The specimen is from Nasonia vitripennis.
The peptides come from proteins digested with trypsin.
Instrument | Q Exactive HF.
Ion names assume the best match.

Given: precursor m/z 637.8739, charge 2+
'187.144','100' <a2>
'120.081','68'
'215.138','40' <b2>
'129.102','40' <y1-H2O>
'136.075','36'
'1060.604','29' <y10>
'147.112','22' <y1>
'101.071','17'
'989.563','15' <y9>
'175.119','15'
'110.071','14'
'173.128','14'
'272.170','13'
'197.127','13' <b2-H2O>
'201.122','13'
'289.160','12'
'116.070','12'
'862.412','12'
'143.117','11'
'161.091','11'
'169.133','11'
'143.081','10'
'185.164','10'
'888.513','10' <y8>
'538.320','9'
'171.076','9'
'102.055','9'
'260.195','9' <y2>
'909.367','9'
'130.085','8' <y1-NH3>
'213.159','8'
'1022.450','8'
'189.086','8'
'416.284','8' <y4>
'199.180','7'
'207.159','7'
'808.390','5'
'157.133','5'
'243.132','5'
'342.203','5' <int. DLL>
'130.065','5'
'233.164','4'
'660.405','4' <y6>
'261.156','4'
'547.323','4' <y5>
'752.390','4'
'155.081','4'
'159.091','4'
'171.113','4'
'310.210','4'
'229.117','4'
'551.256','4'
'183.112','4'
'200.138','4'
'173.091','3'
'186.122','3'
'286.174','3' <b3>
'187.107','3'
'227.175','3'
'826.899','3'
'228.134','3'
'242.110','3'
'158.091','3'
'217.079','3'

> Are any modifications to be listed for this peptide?
No modification to report.

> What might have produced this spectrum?
TLATDLLMGVLK
Confidence: 99%
Alternatives: none close

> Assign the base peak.
m/z 187.144 is due to a2, that is, the first 2 residues (TL), charge 1+, minus CO.

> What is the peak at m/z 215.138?
m/z 215.138 is identified as b2, representing the first 2 residues (TL), charge 1+.

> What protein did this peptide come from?
RNA helicase (100124197, A0A7M7GC64), residues 511 to 522.